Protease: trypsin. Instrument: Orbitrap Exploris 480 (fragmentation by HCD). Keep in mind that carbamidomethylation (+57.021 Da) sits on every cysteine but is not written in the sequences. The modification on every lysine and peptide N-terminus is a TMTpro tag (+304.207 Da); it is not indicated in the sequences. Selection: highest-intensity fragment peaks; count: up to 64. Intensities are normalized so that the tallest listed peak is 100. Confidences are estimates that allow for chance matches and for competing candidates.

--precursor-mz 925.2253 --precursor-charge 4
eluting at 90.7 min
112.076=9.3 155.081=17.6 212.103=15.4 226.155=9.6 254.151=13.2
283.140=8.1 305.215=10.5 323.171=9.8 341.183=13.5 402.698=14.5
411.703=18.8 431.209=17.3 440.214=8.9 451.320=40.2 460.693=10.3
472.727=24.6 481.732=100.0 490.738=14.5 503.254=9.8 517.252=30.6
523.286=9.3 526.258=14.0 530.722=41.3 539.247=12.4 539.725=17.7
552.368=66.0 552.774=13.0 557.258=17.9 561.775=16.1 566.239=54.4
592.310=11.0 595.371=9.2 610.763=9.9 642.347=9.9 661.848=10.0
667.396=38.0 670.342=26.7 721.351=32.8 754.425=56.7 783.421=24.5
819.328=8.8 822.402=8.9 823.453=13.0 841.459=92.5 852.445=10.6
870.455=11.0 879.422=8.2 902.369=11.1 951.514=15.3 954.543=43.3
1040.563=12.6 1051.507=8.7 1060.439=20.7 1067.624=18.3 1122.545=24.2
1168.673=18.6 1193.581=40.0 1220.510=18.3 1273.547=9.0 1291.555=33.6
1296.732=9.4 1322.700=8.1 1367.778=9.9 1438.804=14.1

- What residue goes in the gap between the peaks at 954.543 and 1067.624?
  The gap is 113.081, which matches leucine or isoleucine (L/I), residue mass 113.084.

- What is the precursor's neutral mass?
  Evaluating 4 × (m/z − 1.00728) gives 3696.872 Da.

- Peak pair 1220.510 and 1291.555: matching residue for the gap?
  For a gap of 71.045, the match is alanine (A), with residue mass 71.037.

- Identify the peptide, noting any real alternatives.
  SMS(ph)ETGTAAAPGVSSELLSVAAQTLLSSDTK
Assignment confidence: fairly high, 90%
Competing matches: S(ph)MSETGTAAAPGVSSELLSVAAQTLLSSDTK [very low, 10%]

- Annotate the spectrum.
  - y1, 451.320
- y2, 552.368
- y3, 667.396
- y4, 754.425
- y5, 841.459
- y6, 954.543
- y7, 1067.624
- y8, 1168.673
- y9, 1296.732
- y10, 1367.778
- y11, 1438.804
- b2, 523.286
- b4, 819.328
- b9, 1220.510
- b10, 1291.555
- y5-H2O, 823.453
- b3-H3PO4, 592.310
- b4-H3PO4, 721.351
- b5-H3PO4, 822.402
- b5-H2O, 902.369
- b6-H3PO4, 879.422
- b7-H2O, 1060.439
- b8-H3PO4, 1051.507
- b9-H3PO4, 1122.545
- b10-H3PO4, 1193.581
- b10-H2O, 1273.547
- int. PG, 155.081
- int. PGV, 254.151
- int. PGVS, 341.183
- int. PGVSSE, 557.258
- intact tag, 305.215

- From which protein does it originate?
  Protein capicua homolog (CIC, Q96RK0), residues 1208 to 1238.

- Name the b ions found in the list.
  b2, b4, b9 and b10.

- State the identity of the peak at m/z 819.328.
  m/z 819.328 = b4; the first 4 residues (SMSE), charge 1+.

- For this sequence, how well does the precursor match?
  The expected m/z is 925.2239, making the error +1.5 ppm.